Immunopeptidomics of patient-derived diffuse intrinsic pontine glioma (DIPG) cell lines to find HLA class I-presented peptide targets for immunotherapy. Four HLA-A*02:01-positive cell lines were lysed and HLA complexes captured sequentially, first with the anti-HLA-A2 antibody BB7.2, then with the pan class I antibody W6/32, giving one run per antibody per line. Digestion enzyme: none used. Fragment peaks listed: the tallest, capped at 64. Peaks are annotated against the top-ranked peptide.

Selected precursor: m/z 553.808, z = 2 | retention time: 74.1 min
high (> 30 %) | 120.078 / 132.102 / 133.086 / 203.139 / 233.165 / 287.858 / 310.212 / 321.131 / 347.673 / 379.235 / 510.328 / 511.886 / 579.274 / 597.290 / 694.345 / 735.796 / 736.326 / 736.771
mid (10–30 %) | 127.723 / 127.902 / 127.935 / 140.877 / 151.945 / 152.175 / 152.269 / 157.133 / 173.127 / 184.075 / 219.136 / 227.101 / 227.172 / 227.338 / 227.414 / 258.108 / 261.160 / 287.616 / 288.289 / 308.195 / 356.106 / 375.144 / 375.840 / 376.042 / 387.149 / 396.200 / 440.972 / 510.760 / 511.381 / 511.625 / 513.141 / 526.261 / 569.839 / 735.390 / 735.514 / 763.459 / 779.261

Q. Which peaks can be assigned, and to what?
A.
- 132.102: y_1
- 203.139: y_2
- 510.328: y_5
- 258.108: b_2
- 387.149: b_3
- 597.290: b_5
- 694.345: b_6
- 579.274: b_5-H2O
- 308.195: internal PLP
- 379.235: internal PPLA

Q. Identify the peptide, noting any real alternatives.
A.
1. QEEPLPPLAL	confident

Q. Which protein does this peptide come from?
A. GRB10-interacting GYF protein 2 (GIGYF2, Q6Y7W6), residues 72 to 81.

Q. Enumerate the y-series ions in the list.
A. y1, y2 and y5.